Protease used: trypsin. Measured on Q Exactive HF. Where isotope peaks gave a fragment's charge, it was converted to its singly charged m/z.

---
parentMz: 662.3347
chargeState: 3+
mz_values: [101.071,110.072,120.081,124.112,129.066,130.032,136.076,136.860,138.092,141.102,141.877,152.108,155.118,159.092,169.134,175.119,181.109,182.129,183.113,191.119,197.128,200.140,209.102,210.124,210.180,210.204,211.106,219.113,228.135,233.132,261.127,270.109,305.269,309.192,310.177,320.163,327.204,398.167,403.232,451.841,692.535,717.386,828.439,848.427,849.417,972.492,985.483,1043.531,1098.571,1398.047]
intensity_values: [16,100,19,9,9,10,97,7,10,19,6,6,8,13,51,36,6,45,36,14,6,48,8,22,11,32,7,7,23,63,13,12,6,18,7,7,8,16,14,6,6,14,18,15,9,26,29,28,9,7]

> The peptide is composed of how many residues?
17 amino acid residues.

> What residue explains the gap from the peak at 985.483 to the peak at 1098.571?
Observed difference: 113.088. Matching residue: leucine or isoleucine (L/I). Residue mass: 113.084.

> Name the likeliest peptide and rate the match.
QVVYPGDQLHMNVTVER
Estimated confidence: high, 99%
Not ruled out: none close

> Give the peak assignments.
{"y1": 175.119, "y3": 403.232, "y6": 717.386, "y7": 848.427, "y8": 985.483, "y9": 1098.571, "b2": 228.135, "b3": 327.204, "b2-H2O": 210.124, "b2-NH3": 211.106, "b3-H2O": 309.192, "b3-NH3": 310.177, "a1": 101.071, "a2": 200.140, "internal PGD": 270.109, "internal PGDQ": 398.167, "H immonium": 110.072, "Y immonium": 136.076}

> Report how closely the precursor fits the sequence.
The m/z should be 662.3352 in theory, so the error is -0.7 ppm.

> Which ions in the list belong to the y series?
y1, y3, y6, y7, y8 and y9.